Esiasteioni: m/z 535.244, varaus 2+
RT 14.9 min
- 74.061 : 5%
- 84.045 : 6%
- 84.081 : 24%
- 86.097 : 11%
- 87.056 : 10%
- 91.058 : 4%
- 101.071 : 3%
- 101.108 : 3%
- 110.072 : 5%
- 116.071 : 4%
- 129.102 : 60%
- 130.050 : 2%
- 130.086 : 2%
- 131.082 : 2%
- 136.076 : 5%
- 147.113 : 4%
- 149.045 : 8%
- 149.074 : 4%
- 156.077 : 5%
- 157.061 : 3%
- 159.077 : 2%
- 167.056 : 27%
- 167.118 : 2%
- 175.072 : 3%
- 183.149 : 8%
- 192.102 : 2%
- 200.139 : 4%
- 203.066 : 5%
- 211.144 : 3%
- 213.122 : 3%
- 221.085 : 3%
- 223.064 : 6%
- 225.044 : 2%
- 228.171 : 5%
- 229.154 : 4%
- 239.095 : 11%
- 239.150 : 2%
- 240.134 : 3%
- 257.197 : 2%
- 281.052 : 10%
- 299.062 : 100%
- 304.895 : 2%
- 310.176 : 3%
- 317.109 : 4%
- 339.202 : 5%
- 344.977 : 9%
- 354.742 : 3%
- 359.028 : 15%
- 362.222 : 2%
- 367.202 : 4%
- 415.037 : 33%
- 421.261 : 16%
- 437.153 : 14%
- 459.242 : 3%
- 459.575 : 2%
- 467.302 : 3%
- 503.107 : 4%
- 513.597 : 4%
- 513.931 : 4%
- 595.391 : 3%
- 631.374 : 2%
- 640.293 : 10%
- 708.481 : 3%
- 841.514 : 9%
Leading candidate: SDNIGTDGYK
Estimated confidence: 0.90
Formula: C44H68N12O19 | Cleavages seen: 5 of 9 | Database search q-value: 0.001 | Precursor neutral mass: 1068.473 Da
Ion assignments: 74.061 (immonium T); 84.081 (immonium K-NH3); 86.097 (immonium L/I); 87.056 (immonium N); 101.108 (immonium K); 129.102 (y1-H2O); 130.086 (y1-NH3); 136.076 (immonium Y); 147.113 (y1); 175.072 (a2); 203.066 (b2); 310.176 (y2); 317.109 (b3); 640.293 (y6)

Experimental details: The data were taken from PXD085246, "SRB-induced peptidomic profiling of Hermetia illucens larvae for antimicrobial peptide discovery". Organism(s): Hermetia illucens. Recorded for this sample: material: whole larvae; time: fifth-instar larvae, 24 h after challenge; treatment: untreated control; extract: 8 M urea lysate, ultrafiltration filtrate (peptides). Prep note: protease digestion skipped. MS2 spectra: HCD, acquired on Q Exactive HF-X.